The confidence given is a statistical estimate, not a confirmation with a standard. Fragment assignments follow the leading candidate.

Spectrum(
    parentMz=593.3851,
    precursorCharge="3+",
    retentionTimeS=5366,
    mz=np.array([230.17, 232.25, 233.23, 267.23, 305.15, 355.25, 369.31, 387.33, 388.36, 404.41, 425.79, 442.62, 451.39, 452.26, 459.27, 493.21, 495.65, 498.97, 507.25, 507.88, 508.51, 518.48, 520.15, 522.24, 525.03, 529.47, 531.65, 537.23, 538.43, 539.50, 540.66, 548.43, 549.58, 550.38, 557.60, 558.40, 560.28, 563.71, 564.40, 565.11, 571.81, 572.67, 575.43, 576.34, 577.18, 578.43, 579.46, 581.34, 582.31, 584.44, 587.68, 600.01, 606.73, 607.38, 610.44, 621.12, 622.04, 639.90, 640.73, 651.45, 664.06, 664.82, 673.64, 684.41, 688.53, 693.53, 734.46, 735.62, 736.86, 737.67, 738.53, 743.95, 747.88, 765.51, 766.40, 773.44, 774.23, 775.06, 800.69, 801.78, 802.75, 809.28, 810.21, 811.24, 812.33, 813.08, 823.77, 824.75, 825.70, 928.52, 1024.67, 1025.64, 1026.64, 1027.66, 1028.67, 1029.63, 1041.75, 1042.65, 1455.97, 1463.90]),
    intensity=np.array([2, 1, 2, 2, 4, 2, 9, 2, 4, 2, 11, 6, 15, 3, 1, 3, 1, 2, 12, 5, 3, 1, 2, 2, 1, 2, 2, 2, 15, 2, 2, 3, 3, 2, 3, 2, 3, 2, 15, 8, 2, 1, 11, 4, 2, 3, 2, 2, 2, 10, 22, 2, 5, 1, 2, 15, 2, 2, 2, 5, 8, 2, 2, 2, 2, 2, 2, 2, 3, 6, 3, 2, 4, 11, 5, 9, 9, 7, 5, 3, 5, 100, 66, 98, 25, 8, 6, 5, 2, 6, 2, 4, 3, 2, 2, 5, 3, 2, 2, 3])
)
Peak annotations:
| m/z | ion |
|---|---|
| 451.39 | y1 |
| 538.43 | y2 |
| 651.45 | y3 |
| 765.51 | y4 |
| 928.52 | y5 |
| 1041.75 | y6 |
| 737.67 | b1 |
| 369.31 | b1^2 |
| 425.79 | b2^2 |
| 507.25 | b3^2 |
| 564.40 | b4^2 |
| 621.12 | b5^2 |
| 1024.67 | y6-NH3 |
| 587.68 | prec-H2O^3 |
| 452.26 | y1+i |
| 539.50 | y2+i |
| 738.53 | b1+i |
| 766.40 | y4+i |
| 1042.65 | y6+i |
Rank 1: (tmtpro)-K(tmtpro)LYNLSK(tmtpro)
ID confidence: very high
Mods: a TMTpro tag on the N-terminus, a TMTpro tag on K1 and a TMTpro tag on K7; Elemental formula: C64[13C]21H143N13[15N]6O20; Explained intensity: 23%; Bonds covered: 6 of 6

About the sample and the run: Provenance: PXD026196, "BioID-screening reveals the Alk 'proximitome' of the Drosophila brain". The sample material stems from Drosophila melanogaster. The study maps proteins in proximity to the receptor tyrosine kinase Alk in the Drosophila larval brain by in vivo proximity labelling with BirA*, TurboID and miniTurbo fused to endogenous Alk via CRISPR/Cas9 knock-in. Biotinylated proteins were enriched on streptavidin and quantified by multiplexed TMTpro LC-MS/MS against control brains. Conditions of this sample: material: larval brain; extract: streptavidin pull-down of biotinylated proteins. The proteins were cleaved with trypsin. Tandem mass spectra were obtained on Orbitrap Fusion Lumos by means of CID fragmentation. MS2 resolution: low (0.5 m/z tolerance).